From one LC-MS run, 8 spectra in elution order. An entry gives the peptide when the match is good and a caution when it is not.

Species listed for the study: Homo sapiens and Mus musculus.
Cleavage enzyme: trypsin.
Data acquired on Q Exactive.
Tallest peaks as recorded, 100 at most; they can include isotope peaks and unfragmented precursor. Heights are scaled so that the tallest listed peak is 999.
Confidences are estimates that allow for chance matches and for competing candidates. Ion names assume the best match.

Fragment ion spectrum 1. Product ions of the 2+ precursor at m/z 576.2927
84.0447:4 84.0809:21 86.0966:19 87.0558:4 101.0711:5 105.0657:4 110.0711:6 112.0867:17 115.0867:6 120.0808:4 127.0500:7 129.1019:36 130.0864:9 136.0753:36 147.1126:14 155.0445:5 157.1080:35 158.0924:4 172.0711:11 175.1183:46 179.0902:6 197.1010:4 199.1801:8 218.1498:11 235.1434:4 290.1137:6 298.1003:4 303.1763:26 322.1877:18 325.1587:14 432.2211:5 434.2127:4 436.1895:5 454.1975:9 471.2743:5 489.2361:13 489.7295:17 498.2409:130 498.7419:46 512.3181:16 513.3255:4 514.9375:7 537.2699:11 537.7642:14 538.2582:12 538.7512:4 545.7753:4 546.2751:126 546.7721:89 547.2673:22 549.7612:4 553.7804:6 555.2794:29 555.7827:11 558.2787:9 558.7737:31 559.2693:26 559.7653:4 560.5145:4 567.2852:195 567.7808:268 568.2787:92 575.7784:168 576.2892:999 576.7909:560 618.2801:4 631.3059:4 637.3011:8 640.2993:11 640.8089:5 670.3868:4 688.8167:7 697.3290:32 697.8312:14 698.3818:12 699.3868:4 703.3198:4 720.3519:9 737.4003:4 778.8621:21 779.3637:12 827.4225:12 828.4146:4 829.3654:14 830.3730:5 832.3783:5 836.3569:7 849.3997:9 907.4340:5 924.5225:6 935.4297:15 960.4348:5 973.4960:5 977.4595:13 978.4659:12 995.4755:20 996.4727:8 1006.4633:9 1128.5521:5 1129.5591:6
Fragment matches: [(576.2892, "precursor^2"), (576.7909, "precursor^2 isotope"), (567.7808, "precursor-NH3^2"), (567.2852, "precursor-H2O^2"), (498.2409, "y8^2"), (568.2787, "precursor-NH3^2 isotope"), (175.1183, "y1"), (498.7419, "y8^2 isotope"), (157.1080, "y1-H2O"), (303.1763, "y2"), (995.4755, "y8"), (86.0966, "immonium L/I"), (489.7295, "y8-NH3^2"), (112.0867, "immonium R-NH3"), (489.2361, "b8^2"), (977.4595, "b8"), (978.4659, "b8 isotope"), (849.3997, "b7"), (720.3519, "b6"), (996.4727, "y8 isotope"), (101.0711, "immonium Q"), (832.3783, "b7-NH3"), (432.2211, "y3"), (960.4348, "b8-NH3"), (84.0447, "immonium E-H2O"), (618.2801, "y5"), (158.0924, "y1-NH3")]
Leading candidate: RLLEGEEQR with a sodium ion in place of a proton (+21.982 Da) (unlocalised)
Confidence: 90%
Observed mass: 1150.571 Da

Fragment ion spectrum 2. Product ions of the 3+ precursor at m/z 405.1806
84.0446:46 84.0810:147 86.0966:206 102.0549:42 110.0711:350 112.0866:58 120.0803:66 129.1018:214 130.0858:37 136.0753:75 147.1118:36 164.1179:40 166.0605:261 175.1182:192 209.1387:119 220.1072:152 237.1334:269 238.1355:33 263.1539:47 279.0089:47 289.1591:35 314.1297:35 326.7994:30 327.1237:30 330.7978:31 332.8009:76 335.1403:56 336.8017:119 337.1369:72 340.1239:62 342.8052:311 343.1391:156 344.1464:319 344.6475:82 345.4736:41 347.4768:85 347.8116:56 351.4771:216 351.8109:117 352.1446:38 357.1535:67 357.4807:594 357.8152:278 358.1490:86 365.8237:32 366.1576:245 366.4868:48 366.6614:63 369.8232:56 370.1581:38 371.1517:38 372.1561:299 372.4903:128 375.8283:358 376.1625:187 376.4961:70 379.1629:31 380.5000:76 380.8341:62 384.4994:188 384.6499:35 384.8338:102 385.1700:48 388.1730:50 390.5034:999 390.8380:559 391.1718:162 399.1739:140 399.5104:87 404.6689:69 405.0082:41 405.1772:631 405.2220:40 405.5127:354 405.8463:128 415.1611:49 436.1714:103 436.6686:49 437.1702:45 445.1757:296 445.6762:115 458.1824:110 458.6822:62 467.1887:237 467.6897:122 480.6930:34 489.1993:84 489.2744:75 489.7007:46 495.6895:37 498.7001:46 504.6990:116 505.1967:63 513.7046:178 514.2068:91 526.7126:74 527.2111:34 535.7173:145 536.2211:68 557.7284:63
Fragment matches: [(405.1772, "precursor^3"), (405.5127, "precursor^3 isotope"), (110.0711, "immonium H"), (372.1561, "y10^3"), (237.1334, "b2"), (175.1182, "y1"), (399.1739, "precursor-H2O^3"), (372.4903, "y10^3 isotope"), (405.8463, "precursor^3 2nd isotope"), (209.1387, "a2"), (399.5104, "precursor-H2O^3 isotope"), (489.1993, "y9^2"), (489.2744, "y5"), (120.0803, "immonium F"), (557.7284, "y10^2"), (112.0866, "immonium R-NH3"), (489.7007, "y9^2 isotope"), (480.6930, "y9-NH3^2"), (238.1355, "b2 isotope")]
Leading candidate: VHSDFTAAATR + a calcium ion in place of two protons (+37.947 Da) (site open)
Confidence: 70%
Observed mass: 1212.520 Da

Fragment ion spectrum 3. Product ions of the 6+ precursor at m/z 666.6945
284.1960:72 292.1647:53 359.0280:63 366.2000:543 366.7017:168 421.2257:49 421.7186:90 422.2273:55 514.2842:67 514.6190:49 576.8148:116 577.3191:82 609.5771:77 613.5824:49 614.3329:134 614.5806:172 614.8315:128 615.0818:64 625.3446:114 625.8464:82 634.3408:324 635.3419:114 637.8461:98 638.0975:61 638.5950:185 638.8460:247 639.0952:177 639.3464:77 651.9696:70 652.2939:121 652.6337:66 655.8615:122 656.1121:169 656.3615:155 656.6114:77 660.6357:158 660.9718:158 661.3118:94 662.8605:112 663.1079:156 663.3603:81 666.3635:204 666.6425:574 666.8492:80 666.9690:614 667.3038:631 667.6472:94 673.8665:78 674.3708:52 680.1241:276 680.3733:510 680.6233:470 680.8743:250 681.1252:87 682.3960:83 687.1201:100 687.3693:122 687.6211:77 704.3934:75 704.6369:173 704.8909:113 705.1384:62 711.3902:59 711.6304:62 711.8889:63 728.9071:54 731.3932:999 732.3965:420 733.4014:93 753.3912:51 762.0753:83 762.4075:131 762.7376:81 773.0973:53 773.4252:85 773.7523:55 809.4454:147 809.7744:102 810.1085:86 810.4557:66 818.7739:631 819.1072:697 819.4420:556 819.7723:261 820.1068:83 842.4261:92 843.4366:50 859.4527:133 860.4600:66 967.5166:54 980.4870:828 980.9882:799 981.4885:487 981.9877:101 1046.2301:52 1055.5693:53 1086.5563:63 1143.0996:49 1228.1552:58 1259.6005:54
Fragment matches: [(731.3932, "y6"), (366.2000, "y6^2"), (732.3965, "y6 isotope"), (634.3408, "y5"), (366.7017, "y6^2 isotope"), (859.4527, "y7"), (762.4075, "y14-NH3^2"), (576.8148, "y10^2"), (625.3446, "y11^2"), (635.3419, "y5 isotope"), (733.4014, "y6 2nd isotope"), (842.4261, "y7-NH3"), (421.7186, "y7-NH3^2"), (625.8464, "y11^2 isotope"), (577.3191, "y10^2 isotope"), (673.8665, "y12^2"), (284.1960, "b3"), (514.2842, "y14^3"), (860.4600, "y7 isotope"), (967.5166, "b9"), (292.1647, "internal-PPP"), (1055.5693, "y9"), (674.3708, "y12^2 isotope"), (1046.2301, "b29^3"), (843.4366, "y7-NH3 isotope"), (514.6190, "y14^3 isotope")]
Leading candidate: GLLVDRPSETKTEEQ[+0.9840]GIPRPLHPPPPPPVQPPQHPR
Confidence: 20%
Other candidates: GLLVDRPSETKTEEQGIPRPLHPPPPPPVQPPQHPR at M+1 (15%)
Observed mass: 3994.123 Da

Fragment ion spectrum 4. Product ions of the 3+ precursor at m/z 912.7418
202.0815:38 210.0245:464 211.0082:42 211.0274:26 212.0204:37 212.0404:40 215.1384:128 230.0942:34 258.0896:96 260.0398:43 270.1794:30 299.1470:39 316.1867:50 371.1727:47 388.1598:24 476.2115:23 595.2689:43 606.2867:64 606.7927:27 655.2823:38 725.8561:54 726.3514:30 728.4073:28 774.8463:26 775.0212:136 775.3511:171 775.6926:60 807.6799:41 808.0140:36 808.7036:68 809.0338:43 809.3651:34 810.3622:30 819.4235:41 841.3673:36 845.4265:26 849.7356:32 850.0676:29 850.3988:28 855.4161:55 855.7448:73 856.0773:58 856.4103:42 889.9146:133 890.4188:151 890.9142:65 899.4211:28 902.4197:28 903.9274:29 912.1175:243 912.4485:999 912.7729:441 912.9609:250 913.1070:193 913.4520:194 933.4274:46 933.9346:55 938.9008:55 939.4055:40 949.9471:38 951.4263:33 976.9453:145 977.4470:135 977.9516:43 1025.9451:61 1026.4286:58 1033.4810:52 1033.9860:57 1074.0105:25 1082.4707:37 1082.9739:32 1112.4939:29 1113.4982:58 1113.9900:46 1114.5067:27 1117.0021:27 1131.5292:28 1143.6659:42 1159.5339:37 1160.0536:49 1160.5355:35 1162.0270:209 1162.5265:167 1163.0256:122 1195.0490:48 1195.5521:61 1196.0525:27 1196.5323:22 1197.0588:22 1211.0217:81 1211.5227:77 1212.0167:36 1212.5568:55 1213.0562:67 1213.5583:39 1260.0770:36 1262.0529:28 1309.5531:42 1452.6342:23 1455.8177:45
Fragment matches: [(1162.0270, "y21-H3PO4^2"), (1162.5265, "y21-H3PO4^2 isotope"), (890.4188, "y16-H3PO4^2 isotope"), (976.9453, "y18-H3PO4^2"), (977.4470, "y18-H3PO4^2 isotope"), (889.9146, "y16-H3PO4^2"), (215.1384, "b2"), (1163.0256, "y21-H3PO4^2 2nd isotope"), (1211.0217, "y21^2"), (1211.5227, "y21^2 isotope"), (1213.0562, "y22-H3PO4^2 isotope"), (890.9142, "y16-H3PO4^2 2nd isotope"), (606.2867, "y10-H3PO4^2"), (1025.9451, "y18^2"), (1113.4982, "y20-H3PO4^2"), (1033.9860, "y19-H3PO4^2 isotope"), (938.9008, "y16^2"), (1212.5568, "y22-H3PO4^2"), (725.8561, "y13-H3PO4^2"), (1033.4810, "y19-H3PO4^2"), (316.1867, "b3"), (371.1727, "internal-PC[+57.0215]I"), (1113.9900, "y20-H3PO4^2 isotope"), (933.4274, "y7-H2O"), (595.2689, "y4"), (977.9516, "y18-H3PO4^2 2nd isotope"), (1309.5531, "y10"), (807.6799, "y21^3"), (939.4055, "y16^2 isotope"), (1213.5583, "y22-H3PO4^2 2nd isotope"), (655.2823, "y10^2"), (1082.4707, "y19^2"), (841.3673, "y22^3"), (808.0140, "y21^3 isotope"), (1212.0167, "y21^2 2nd isotope"), (951.4263, "y7"), (1082.9739, "y19^2 isotope"), (726.3514, "y13-H3PO4^2 isotope"), (606.7927, "y10-H3PO4^2 isotope"), (774.8463, "y13^2"), (476.2115, "y7^2")]
Leading candidate: TITPC[+57.0215]ISSPC[+57.0215]APAAPC[+57.0215]TPC[+57.0215]VPRS[+79.9663]R
Confidence: 95%
Mods: carbamidomethylation on C5, carbamidomethylation on C10, carbamidomethylation on C16, carbamidomethylation on C19 and phosphorylation on S23
Mass error: -0.6 ppm
Intensity explained: 35%
Observed mass: 2735.204 Da
Residues the ladder does not order: T1-I2, P4-C5, P9-A11, P12-A14, P15-T17, P18-V20, P21-R24

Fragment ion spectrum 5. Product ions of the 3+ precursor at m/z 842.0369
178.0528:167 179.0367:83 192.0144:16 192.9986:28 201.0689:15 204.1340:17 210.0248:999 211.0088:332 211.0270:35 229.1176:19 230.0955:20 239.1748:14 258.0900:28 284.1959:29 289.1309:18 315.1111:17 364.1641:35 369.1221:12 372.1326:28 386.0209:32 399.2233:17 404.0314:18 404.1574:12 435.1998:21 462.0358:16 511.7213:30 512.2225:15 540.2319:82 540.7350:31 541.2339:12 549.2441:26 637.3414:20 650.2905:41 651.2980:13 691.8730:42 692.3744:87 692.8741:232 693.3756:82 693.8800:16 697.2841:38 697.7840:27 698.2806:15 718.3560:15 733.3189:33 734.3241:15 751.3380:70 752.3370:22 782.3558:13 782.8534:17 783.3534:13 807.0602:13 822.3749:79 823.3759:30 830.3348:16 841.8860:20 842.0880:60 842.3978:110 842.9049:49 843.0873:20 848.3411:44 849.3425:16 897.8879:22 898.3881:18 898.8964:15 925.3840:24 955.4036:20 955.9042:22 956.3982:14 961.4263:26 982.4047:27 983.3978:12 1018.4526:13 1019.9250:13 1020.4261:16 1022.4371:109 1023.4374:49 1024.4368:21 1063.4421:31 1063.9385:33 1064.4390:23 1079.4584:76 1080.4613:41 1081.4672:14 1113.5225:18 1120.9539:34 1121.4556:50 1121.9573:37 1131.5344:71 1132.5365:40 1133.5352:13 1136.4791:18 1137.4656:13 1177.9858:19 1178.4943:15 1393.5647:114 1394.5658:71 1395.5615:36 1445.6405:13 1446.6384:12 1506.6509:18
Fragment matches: [(540.2319, "y10^2"), (822.3749, "y8"), (1079.4584, "y10"), (751.3380, "y7"), (650.2905, "y6"), (1080.4613, "y10 isotope"), (364.1641, "y3"), (540.7350, "y10^2 isotope"), (823.3759, "y8 isotope"), (982.4047, "y9"), (961.4263, "b8"), (549.2441, "y5"), (752.3370, "y7 isotope"), (435.1998, "y4"), (204.1340, "y2"), (1081.4672, "y10 2nd isotope"), (1445.6405, "b12"), (651.2980, "y6 isotope"), (1446.6384, "b12 isotope"), (541.2339, "y10^2 2nd isotope")]
Leading candidate: LLDSEDC[+57.0215]KLPC[+57.0215]NPC[+57.0215]ATTNAC[+57.0215]GK
Confidence: 90%
Mods: carbamidomethylation on C7, carbamidomethylation on C11, carbamidomethylation on C14 and carbamidomethylation on C20
Mass error: +1.1 ppm
Intensity explained: 15%
Observed mass: 2523.089 Da
Peptide ends: one end was not made by the enzyme
Residues the ladder does not order: L1-K8, L9-N12, G21-K22

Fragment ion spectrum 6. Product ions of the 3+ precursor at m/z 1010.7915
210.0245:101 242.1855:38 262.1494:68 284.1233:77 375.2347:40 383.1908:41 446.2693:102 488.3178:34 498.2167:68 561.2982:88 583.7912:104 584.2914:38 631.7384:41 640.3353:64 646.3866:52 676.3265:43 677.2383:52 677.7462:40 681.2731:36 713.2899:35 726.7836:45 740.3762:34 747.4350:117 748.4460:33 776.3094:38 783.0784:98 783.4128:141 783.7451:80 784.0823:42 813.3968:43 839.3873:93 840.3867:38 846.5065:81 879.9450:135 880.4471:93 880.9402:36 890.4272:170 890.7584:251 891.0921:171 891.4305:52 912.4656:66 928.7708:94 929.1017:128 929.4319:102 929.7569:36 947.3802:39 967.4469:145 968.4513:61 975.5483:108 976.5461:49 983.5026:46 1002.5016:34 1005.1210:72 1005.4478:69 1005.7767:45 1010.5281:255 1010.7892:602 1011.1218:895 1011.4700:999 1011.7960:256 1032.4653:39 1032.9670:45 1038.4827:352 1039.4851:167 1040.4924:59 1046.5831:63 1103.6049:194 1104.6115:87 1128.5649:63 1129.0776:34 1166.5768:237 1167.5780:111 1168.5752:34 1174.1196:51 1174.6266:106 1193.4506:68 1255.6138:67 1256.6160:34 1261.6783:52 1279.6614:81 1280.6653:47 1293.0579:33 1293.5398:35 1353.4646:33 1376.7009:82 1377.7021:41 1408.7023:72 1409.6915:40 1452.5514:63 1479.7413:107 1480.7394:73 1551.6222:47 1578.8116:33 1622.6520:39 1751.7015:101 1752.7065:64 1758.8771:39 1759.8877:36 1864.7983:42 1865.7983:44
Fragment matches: [(1011.1218, "precursor^3 isotope"), (1010.7892, "precursor^3"), (1038.4827, "y9"), (890.7584, "y23^3"), (1166.5768, "y10"), (891.0921, "y23^3 isotope"), (1039.4851, "y9 isotope"), (967.4469, "y8"), (929.1017, "y24^3 isotope"), (1167.5780, "y10 isotope"), (1479.7413, "y13"), (583.7912, "y10^2"), (446.2693, "y4"), (929.4319, "y24^3 2nd isotope"), (1751.7015, "b15"), (928.7708, "y24^3"), (839.3873, "y7"), (561.2982, "y5"), (1279.6614, "y11"), (1480.7394, "y13 isotope"), (1005.1210, "precursor-NH3^3"), (1408.7023, "y12"), (1005.4478, "precursor-NH3^3 isotope"), (262.1494, "y2"), (1193.4506, "b10"), (1752.7065, "b15 isotope"), (640.3353, "y11^2"), (1452.5514, "b12"), (968.4513, "y8 isotope"), (1040.4924, "y9 2nd isotope"), (677.2383, "b11^2"), (891.4305, "y23^3 2nd isotope"), (1280.6653, "y11 isotope"), (1551.6222, "b13"), (1032.9670, "b18^2 isotope"), (726.7836, "b12^2"), (1005.7767, "precursor-NH3^3 2nd isotope"), (1865.7983, "b16 isotope"), (676.3265, "y6"), (1864.7983, "b16"), (677.7462, "b11^2 isotope"), (1622.6520, "b14"), (947.3802, "b8"), (1032.4653, "b18^2"), (776.3094, "b13^2"), (242.1855, "internal-IK"), (840.3867, "y7 isotope"), (584.2914, "y10^2 isotope"), (1168.5752, "y10 2nd isotope"), (740.3762, "y13^2"), (1353.4646, "b11"), (1293.0579, "b22^2"), (1578.8116, "y14")]
Leading candidate: MDNSRDLN[+0.9840]MDC[+57.0215]VVAEIKAQYDDIASR
Confidence: 80%
Other candidates: MDN[+0.9840]SRDLNMDC[+57.0215]VVAEIKAQYDDIASR (15%)
Same sequence; the site is what is uncertain.
Observed mass: 3029.353 Da

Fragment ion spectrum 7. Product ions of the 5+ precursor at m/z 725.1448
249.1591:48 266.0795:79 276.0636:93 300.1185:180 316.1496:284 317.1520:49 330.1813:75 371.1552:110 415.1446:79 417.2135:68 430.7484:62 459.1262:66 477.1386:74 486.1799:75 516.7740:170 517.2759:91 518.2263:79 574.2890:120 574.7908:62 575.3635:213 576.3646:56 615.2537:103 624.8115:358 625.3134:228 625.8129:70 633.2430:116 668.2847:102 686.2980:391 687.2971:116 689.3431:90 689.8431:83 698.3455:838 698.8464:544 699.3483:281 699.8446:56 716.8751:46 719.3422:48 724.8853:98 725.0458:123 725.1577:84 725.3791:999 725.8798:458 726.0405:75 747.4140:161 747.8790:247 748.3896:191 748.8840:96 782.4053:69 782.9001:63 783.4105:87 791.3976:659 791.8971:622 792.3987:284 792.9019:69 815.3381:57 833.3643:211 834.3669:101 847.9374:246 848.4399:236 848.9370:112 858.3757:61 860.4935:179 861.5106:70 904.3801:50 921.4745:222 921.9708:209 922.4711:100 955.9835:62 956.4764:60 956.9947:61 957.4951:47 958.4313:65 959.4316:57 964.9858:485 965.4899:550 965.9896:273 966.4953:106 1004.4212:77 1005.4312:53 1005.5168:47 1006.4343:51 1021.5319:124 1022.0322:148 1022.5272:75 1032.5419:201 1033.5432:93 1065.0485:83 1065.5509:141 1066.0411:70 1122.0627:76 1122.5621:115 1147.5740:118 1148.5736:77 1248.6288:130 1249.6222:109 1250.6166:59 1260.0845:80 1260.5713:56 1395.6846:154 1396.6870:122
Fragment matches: [(698.3455, "y13^2"), (791.3976, "y15^2"), (791.8971, "y15^2 isotope"), (965.4899, "y18^2 isotope"), (698.8464, "y13^2 isotope"), (964.9858, "y18^2"), (686.2980, "b7"), (624.8115, "y12^2"), (792.3987, "y15^2 2nd isotope"), (316.1496, "b3"), (699.3483, "y13^2 2nd isotope"), (965.9896, "y18^2 2nd isotope"), (747.8790, "y14^2"), (847.9374, "y16^2"), (848.4399, "y16^2 isotope"), (625.3134, "y12^2 isotope"), (921.4745, "y17^2"), (575.3635, "y5"), (833.3643, "b8"), (921.9708, "y17^2 isotope"), (1032.5419, "y10"), (300.1185, "internal-DPS"), (860.4935, "y8"), (516.7740, "y10^2"), (747.4140, "y7"), (1395.6846, "y13"), (1022.0322, "y19^2 isotope"), (1065.5509, "y20^2 isotope"), (1248.6288, "y12"), (1021.5319, "y19^2"), (1396.6870, "y13 isotope"), (574.2890, "y11^2"), (1147.5740, "y11"), (687.2971, "b7 isotope"), (1122.5621, "y21^2 isotope"), (848.9370, "y16^2 2nd isotope"), (371.1552, "internal-PSDA"), (1249.6222, "y12 isotope"), (966.4953, "y18^2 3rd isotope"), (615.2537, "b6"), (668.2847, "b7-H2O"), (834.3669, "b8 isotope"), (922.4711, "y17^2 2nd isotope"), (1033.5432, "y10 isotope"), (276.0636, "internal-DC[+57.0215]"), (517.2759, "y10^2 isotope"), (689.3431, "y13-H2O^2"), (1065.0485, "y20^2"), (689.8431, "y13-H2O^2 isotope"), (518.2263, "internal-PSDAF"), (415.1446, "internal-DPSD"), (1148.5736, "y11 isotope"), (1004.4212, "b10"), (1122.0627, "y21^2"), (1022.5272, "y19^2 2nd isotope"), (477.1386, "internal-DC[+57.0215]NS"), (625.8129, "y12^2 2nd isotope"), (792.9019, "y15^2 3rd isotope"), (574.7908, "y11^2 isotope"), (430.7484, "y8^2"), (955.9835, "y18-H2O^2"), (1250.6166, "y12 2nd isotope"), (576.3646, "y5 isotope"), (699.8446, "y13^2 3rd isotope"), (1005.4312, "b10 isotope"), (1006.4343, "b10 2nd isotope"), (317.1520, "b3 isotope")]
Leading candidate: SLDPSDAFNGVDC[+57.0215]NSLSFLSVFTDGDLGDSGKRK at M+1
Confidence: 98%
Mods: carbamidomethylation on C13
Intensity explained: 76%
Observed mass: 3620.688 Da (M+1 peak)
Residues the ladder does not order: S1-D3, P4-D6, N9-G10, V11-C13, G25-D26, G28-D29, S30-K34

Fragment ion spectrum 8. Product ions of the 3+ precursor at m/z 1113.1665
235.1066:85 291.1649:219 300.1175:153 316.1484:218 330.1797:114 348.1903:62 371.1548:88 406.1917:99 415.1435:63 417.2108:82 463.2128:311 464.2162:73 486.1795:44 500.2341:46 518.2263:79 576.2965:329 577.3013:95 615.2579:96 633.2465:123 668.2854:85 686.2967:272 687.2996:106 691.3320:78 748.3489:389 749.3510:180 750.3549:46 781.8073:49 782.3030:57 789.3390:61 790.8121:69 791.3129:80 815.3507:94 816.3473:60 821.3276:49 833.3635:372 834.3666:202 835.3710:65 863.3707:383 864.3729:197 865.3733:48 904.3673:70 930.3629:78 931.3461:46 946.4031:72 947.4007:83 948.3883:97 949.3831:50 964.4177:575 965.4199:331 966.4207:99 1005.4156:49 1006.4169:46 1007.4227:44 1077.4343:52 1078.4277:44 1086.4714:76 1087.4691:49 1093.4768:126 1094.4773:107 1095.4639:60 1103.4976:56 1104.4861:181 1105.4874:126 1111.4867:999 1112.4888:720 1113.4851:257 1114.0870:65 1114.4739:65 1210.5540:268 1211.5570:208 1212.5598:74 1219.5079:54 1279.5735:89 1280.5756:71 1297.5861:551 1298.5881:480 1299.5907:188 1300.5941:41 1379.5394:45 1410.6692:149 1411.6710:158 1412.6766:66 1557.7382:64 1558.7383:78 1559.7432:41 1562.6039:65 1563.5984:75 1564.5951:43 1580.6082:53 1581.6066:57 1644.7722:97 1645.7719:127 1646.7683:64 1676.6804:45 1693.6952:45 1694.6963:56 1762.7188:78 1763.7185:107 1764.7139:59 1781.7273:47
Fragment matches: [(1111.4867, "y11"), (1112.4888, "y11 isotope"), (964.4177, "y10"), (1297.5861, "y13"), (1298.5881, "y13 isotope"), (748.3489, "y8"), (863.3707, "y9"), (833.3635, "b8"), (965.4199, "y10 isotope"), (576.2965, "y6"), (463.2128, "y5"), (686.2967, "b7"), (1210.5540, "y12"), (1113.4851, "y11 2nd isotope"), (291.1649, "y3"), (316.1484, "b3"), (1211.5570, "y12 isotope"), (834.3666, "b8 isotope"), (864.3729, "y9 isotope"), (1299.5907, "y13 2nd isotope"), (1104.4861, "b11"), (749.3510, "y8 isotope"), (1411.6710, "y14 isotope"), (300.1175, "internal-DPS"), (1410.6692, "y14"), (1645.7719, "y16 isotope"), (1105.4874, "b11 isotope"), (1093.4768, "y11-H2O"), (633.2465, "internal-PSDAFN[+0.9840]"), (330.1797, "internal-LSF-H2O"), (1094.4773, "y11-H2O isotope"), (1763.7185, "b17-H2O isotope"), (687.2996, "b7 isotope"), (406.1917, "y4"), (966.4207, "y10 2nd isotope"), (948.3883, "b9"), (1644.7722, "y16"), (615.2579, "b6"), (577.3013, "y6 isotope"), (815.3507, "b8-H2O"), (1279.5735, "y13-H2O"), (371.1548, "internal-PSDA"), (235.1066, "internal-SF"), (668.2854, "b7-H2O"), (947.4007, "y10-NH3"), (518.2263, "internal-PSDAF"), (1558.7383, "y15 isotope"), (1762.7188, "b17-H2O"), (1086.4714, "b11-H2O"), (1563.5984, "b15-NH3"), (1212.5598, "y12 2nd isotope"), (464.2162, "y5 isotope"), (946.4031, "y10-H2O"), (1280.5756, "y13-H2O isotope"), (1412.6766, "y14 2nd isotope"), (1562.6039, "b15-H2O"), (835.3710, "b8 2nd isotope"), (1557.7382, "y15"), (1646.7683, "y16 2nd isotope"), (415.1435, "internal-DPSD"), (348.1903, "internal-LSF"), (816.3473, "b8-H2O isotope"), (1764.7139, "b17-H2O 2nd isotope"), (1581.6066, "b15 isotope"), (1694.6963, "b16 isotope"), (1219.5079, "b12"), (1580.6082, "b15"), (949.3831, "b9 isotope"), (1087.4691, "b11-H2O isotope"), (1005.4156, "b10"), (865.3733, "y9 2nd isotope"), (500.2341, "b5"), (1006.4169, "b10 isotope"), (750.3549, "y8 2nd isotope"), (1379.5394, "b13"), (1693.6952, "b16"), (1676.6804, "b16-NH3"), (1007.4227, "b10 2nd isotope"), (1564.5951, "b15-NH3 isotope"), (1300.5941, "y13 3rd isotope"), (1559.7432, "y15 2nd isotope")]
Leading candidate: SLDPSDAFN[+0.9840]GVDC[+57.0215]NSLSFLSVFTDGDLGDSGK
Confidence: 98%
Mods: deamidation on N9 and carbamidomethylation on C13
Mass error: +4.8 ppm
Intensity explained: 92%
Observed mass: 3336.478 Da
Residues the ladder does not order: S1-D3, P4-S5, N14-S15, G25-D26, S30-K32